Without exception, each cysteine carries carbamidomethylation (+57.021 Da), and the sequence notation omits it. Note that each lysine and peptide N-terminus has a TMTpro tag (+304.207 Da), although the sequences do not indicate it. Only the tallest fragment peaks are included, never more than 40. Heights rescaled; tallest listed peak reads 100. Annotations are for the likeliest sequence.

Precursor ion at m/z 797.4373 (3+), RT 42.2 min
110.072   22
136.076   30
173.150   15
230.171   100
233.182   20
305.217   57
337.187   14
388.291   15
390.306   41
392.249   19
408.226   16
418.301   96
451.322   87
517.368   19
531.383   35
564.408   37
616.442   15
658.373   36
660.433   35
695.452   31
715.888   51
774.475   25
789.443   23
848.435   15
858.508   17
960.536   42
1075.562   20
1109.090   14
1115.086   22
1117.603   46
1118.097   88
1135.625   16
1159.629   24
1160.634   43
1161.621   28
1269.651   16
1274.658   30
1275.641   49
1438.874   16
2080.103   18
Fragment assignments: 418.301 (b1) | 451.322 (y1) | 305.217 (cleaved tag) | 715.888 (y9++) | 960.536 (b6) | 390.306 (a1) | 564.408 (y2) | 658.373 (y8++) | 660.433 (b3) | 531.383 (b2) | 695.452 (y3) | 136.076 (immonium Y) | 774.475 (b4) | 1159.629 (y7) | 1075.562 (b7) | 858.508 (y4) | 848.435 (b12++)
Candidate peptides:
#1 LLENADDREATYMLK [confident, 99%]
Molecular formula: C92[13C]14H174N22[15N]4O33S | Precursor mass error: +3.9 ppm | Bond coverage: 11 of 14 | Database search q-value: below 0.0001 | Source protein: Ephexin-1 (Ngef, Q8CHT1) | Protein's organism: Mus musculus | Measured neutral mass: 2389.290 Da | Order taken from the database: A5-D6, E9-T11

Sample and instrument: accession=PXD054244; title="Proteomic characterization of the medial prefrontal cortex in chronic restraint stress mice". The sample material stems from Mus musculus. Digestion protease: trypsin. Recorded on Orbitrap Fusion Lumos.